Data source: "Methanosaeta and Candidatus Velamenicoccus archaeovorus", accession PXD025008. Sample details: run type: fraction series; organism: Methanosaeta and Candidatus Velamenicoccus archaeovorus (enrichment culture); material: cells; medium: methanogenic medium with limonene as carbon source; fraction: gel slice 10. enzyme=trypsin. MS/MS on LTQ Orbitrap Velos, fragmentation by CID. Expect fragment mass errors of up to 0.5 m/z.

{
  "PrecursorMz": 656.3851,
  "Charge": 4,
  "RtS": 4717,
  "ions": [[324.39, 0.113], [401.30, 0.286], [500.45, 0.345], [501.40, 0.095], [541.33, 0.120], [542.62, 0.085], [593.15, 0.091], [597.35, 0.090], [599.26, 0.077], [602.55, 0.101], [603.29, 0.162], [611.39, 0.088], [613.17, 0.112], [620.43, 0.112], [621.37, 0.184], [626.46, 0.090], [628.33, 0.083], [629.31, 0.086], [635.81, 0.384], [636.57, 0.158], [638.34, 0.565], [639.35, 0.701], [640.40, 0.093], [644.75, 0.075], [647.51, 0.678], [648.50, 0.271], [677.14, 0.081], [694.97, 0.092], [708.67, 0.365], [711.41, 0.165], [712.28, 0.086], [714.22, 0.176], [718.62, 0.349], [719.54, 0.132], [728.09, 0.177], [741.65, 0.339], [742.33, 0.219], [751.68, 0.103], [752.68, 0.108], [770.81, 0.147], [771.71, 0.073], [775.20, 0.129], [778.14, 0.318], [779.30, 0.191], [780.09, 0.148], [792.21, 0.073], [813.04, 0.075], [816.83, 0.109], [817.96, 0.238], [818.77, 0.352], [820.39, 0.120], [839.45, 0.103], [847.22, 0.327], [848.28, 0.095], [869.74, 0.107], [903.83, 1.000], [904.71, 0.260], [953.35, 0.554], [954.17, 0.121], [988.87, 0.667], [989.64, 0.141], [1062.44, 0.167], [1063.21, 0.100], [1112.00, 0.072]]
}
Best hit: VAEAAVIGKPDEVKGEVIVAFVILR
P(correct): 99%
Mods: none
Molecular formula: C121H204N30O34
Calculated mass: 2621.5156 Da
Matched intensity: 56%
Precursor neutral mass: 2621.511 Da
Order taken from the database: V1-A4, I7-G8, P10-V17, I23-R25
Fragment ions:
ion	m/z
y5^2+	324.39
y3	401.30
y4	500.45
y4 isotope	501.40
b6	541.33
b19^3+	635.81
y17^3+	638.34
y5	647.51
y5 isotope	648.50
b21^3+	708.67
b8	711.41
b8 isotope	712.28
y6	718.62
y6 isotope	719.54
y20^3+	728.09
b22^3+	741.65
y21^3+	751.68
b9	839.45
b17^2+	847.22
b18^2+	903.83
b19^2+	953.35
b20^2+	988.87
b21^2+	1062.44
b22^2+	1112.00